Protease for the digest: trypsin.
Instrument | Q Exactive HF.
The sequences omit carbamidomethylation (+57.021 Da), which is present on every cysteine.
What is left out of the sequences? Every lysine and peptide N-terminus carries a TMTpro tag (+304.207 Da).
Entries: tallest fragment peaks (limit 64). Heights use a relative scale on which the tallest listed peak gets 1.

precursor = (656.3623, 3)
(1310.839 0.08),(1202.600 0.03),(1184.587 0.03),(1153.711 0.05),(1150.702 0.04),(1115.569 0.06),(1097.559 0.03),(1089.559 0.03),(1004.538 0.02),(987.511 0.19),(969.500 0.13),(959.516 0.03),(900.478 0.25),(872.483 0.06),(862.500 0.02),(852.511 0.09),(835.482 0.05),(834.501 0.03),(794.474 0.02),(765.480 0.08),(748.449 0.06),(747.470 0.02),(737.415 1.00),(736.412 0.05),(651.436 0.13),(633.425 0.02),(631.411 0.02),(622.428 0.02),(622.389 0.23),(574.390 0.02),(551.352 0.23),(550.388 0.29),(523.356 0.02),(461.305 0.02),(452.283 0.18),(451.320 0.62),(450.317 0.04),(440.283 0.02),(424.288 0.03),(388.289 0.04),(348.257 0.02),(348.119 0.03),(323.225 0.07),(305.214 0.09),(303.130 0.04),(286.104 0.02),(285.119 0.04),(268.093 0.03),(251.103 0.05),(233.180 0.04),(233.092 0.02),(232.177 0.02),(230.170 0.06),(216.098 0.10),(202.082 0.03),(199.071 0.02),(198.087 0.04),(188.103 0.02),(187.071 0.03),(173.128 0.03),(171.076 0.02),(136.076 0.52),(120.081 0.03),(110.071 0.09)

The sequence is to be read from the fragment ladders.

Precursor: m/z 656.3623; charge: 3+; neutral mass: 1966.065 Da.

y ladder from the C-terminus, baseline water + proton = 19.018:
y1 451.320: +432.302 = K(+304.21)
y2 550.388: +99.068 = V
y3 651.436: +101.048 = T
y4 765.480: +114.044 = N
y5 852.511: +87.031 = S
Last y -> MH+ (whole peptide): 1114.56 = an unresolved gap

Stepping through the b ions from the N-terminus, beginning from a proton (1.007):
b1 452.283: +451.276 = F with the terminal +304.21
b2 551.352: +99.069 = V
b3 622.389: +71.037 = A
b4 737.415: +115.026 = D
b5 900.478: +163.063 = Y
b6 987.511: +87.033 = S
b7 1115.569: +128.058 = Q
b8 1202.600: +87.031 = S

For the matched peptide, FVADYSQSNTVK, the calculated mass is 1966.066 Da.

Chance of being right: 0.99
Peak labels: 737.415 (b4) | 451.320 (y1) | 136.076 (imm(Y)) | 550.388 (y2) | 900.478 (b5) | 551.352 (b2) | 622.389 (b3) | 987.511 (b6) | 452.283 (b1) | 969.500 (b6-18) | 651.436 (y3) | 216.098 (internal SQ) | 852.511 (y5) | 305.214 (tag ion) | 765.480 (y4) | 872.483 (a5) | 1115.569 (b7) | 748.449 (y4-17) | 251.103 (internal YS) | 835.482 (y5-17) | 198.087 (internal SQ-18) | 285.119 (internal SQS-18) | 303.130 (internal SQS) | 1097.559 (b7-18) | 424.288 (a1) | 120.081 (imm(F)) | 959.516 (a6) | 1202.600 (b8) | 1184.587 (b8-18) | 187.071 (internal AD) | 202.082 (internal SN) | 834.501 (y5-18) | 747.470 (y4-18) | 633.425 (y3-18) | 523.356 (a2) | 233.092 (internal YS-18) | 188.103 (internal SQ-28)